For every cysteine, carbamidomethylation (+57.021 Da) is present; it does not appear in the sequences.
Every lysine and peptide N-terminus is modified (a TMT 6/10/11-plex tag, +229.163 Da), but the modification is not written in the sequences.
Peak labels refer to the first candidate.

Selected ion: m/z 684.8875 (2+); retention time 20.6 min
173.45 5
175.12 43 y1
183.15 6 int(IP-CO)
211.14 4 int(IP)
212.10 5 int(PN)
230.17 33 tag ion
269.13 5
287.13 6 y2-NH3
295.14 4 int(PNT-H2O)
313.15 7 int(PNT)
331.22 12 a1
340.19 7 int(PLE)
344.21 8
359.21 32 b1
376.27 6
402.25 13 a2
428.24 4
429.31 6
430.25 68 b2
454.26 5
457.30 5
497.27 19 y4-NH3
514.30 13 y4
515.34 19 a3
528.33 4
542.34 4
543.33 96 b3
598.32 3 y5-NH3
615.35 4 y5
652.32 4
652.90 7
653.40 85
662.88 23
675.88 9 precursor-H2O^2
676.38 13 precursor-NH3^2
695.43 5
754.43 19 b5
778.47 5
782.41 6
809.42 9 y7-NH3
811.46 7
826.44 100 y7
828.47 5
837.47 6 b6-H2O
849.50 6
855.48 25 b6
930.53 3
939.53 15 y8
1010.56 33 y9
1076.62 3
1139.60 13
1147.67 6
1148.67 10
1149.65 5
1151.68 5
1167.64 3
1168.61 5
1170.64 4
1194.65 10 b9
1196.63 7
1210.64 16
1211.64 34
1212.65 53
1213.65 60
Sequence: EAIPNTPLER - 99%
Elemental formula: C57[13C]4H102N15[15N]O19; Calculated mass: 1367.7612 Da; Error: -0.5 ppm; Bond coverage: 6 of 9; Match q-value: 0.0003; From protein: Large ribosomal subunit protein uL14c (rpl14, P56792); Position in protein: 45-54; Species: Arabidopsis thaliana; Measured neutral mass: 1367.760 Da; Order not shown by the fragments: P4-N5, P7-E9

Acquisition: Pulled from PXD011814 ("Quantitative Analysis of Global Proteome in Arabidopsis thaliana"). The material is from Arabidopsis thaliana. Peptides were generated by digestion with trypsin. Fragmentation by HCD; spectra measured on Q Exactive.